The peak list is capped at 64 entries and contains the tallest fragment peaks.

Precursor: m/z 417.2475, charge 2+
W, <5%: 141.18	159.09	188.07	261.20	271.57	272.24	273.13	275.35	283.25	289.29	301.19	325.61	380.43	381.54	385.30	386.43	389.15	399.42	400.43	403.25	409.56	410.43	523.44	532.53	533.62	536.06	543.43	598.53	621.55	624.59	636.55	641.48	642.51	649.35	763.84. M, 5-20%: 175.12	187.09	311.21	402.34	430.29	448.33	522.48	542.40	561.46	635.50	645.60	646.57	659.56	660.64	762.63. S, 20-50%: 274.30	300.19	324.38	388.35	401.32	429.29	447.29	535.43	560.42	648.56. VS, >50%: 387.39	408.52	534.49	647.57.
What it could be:
#1 ADLFLVR (prob. 99%)
PTMs: none; Chemical formula: C39H64N10O10; Matched intensity: 82%; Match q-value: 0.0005; Order not shown by the fragments: none
Peak labels:
  159.09 a2
  175.12 y1
  187.09 b2
  272.24 a3
  274.30 y2
  300.19 b3
  324.38 y5++
  387.39 y3
  388.35 y3 isotope
  408.52 precursor-H2O++
  429.29 b4-H2O
  430.29 b4-H2O isotope
  447.29 b4
  448.33 b4 isotope
  534.49 y4
  535.43 y4 isotope
  542.40 b5-H2O
  543.43 b5-H2O isotope
  560.42 b5
  561.46 b5 isotope
  641.48 b6-H2O
  642.51 b6-H2O isotope
  647.57 y5
  648.56 y5 isotope
  659.56 b6
  660.64 b6 isotope
  762.63 y6

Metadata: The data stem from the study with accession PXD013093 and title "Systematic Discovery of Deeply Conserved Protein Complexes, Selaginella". The biological material was derived from Selaginella moellendorffii. Sample conditions: run type: fraction series; material: green tissue; extract: native protein extract, size exclusion chromatography; fraction: SEC fraction 20. Peptides were produced with trypsin as the protease. What were the spectra measured on? Orbitrap Fusion Lumos. Low-resolution MS/MS; allow 0.5 m/z on fragment masses.